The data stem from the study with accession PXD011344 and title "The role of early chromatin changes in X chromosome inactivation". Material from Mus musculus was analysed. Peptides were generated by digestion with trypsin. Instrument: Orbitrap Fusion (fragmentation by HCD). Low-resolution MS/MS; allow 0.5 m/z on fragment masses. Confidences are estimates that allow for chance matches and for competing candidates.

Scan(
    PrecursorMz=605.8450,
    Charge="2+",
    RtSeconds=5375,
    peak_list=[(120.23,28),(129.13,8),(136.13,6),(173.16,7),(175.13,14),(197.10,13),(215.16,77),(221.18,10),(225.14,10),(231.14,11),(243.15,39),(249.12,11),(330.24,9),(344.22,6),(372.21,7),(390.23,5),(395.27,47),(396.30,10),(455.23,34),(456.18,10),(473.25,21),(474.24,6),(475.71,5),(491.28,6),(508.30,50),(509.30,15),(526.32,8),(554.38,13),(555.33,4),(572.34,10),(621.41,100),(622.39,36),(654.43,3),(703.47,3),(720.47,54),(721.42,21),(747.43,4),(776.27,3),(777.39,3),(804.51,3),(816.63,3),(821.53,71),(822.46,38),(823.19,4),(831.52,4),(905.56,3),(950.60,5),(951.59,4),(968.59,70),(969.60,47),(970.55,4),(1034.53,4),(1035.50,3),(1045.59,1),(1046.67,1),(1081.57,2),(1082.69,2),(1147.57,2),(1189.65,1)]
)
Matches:
#1 ELFTVLLGYR, 0.99
Elemental formula: C58H91N13O15
Cleavages seen: 7 of 9
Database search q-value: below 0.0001
From protein: Mcf.2 transforming sequence (Mcf2, Q8BLE2)
Residues: 615-624
Protein's organism: Mus musculus
Precursor neutral mass: 1209.675 Da
Annotated peaks:
immonium F	120.23
immonium Y	136.13
y1	175.13
a2	215.16
b2-H2O	225.14
b2	243.15
b3-H2O	372.21
b3	390.23
y3	395.27
y3 isotope	396.30
b4-H2O	473.25
y4	508.30
y4 isotope	509.30
b5-H2O	572.34
y5	621.41
y5 isotope	622.39
y6	720.47
y6 isotope	721.42
y7-NH3	804.51
b7	816.63
y7	821.53
y7 isotope	822.46
y8-H2O	950.60
y8	968.59
y8 isotope	969.60